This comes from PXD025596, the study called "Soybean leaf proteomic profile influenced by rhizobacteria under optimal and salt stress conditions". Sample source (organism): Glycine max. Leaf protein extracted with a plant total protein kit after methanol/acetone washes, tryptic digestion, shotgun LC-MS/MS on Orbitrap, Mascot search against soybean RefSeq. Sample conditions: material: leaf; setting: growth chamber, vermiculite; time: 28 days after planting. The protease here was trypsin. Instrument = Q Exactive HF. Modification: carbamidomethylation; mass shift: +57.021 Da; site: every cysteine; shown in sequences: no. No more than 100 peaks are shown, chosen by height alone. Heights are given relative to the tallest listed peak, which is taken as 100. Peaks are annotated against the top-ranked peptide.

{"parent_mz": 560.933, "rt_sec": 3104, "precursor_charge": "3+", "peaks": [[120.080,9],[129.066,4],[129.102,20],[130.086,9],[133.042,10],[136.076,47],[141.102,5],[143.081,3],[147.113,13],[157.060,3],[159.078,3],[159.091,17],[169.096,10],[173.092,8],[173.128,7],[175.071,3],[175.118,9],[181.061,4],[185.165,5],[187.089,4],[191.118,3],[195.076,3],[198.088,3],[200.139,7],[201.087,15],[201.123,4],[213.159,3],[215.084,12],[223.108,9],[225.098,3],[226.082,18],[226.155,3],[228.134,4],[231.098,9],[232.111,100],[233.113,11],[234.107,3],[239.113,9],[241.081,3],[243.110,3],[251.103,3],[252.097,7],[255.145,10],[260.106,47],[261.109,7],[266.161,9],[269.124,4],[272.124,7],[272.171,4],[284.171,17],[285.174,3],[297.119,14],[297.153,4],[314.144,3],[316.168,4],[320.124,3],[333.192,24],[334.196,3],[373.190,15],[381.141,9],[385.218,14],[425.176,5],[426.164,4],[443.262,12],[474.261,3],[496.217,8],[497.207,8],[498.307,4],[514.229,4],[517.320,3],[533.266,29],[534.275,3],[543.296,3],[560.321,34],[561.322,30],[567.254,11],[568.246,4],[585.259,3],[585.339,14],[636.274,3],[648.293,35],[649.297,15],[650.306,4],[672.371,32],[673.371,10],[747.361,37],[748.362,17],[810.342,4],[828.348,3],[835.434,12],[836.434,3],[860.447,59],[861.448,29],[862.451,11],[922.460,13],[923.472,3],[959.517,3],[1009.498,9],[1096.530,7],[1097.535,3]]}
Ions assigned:
147.113  y1
284.171  y2
385.218  y3
498.307  y4
585.339  y5
672.371  y6
835.434  y7
922.460  y8
1009.498  y9
1096.530  y10
243.110  b2
314.144  b3
514.229  b5
585.259  b6
129.102  y1-H2O
130.086  y1-NH3
266.161  y2-H2O
225.098  b2-H2O
226.082  b2-NH3
297.119  b3-NH3
425.176  b4-H2O
426.164  b4-NH3
496.217  b5-H2O
497.207  b5-NH3
567.254  b6-H2O
568.246  b6-NH3
828.348  b9-H2O
272.124  internal AEA
136.076  immonium Y
285.174  y2 isotope
673.371  y6 isotope
836.434  y7 isotope
1097.535  y10 isotope
Putative peptide: QNAEAASSSYSSITHK, probability 0.99
Modified residues: none
Elemental formula: C69H109N21O28
Theoretical neutral mass: 1679.7751 Da
Intensity explained: 30%
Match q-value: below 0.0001
Protein match: adenylate kinase (LOC100818830, I1MI09)
Position in protein: 253-268
Species: Glycine max
Residues the ladder does not order: Q1-N2, E4-A5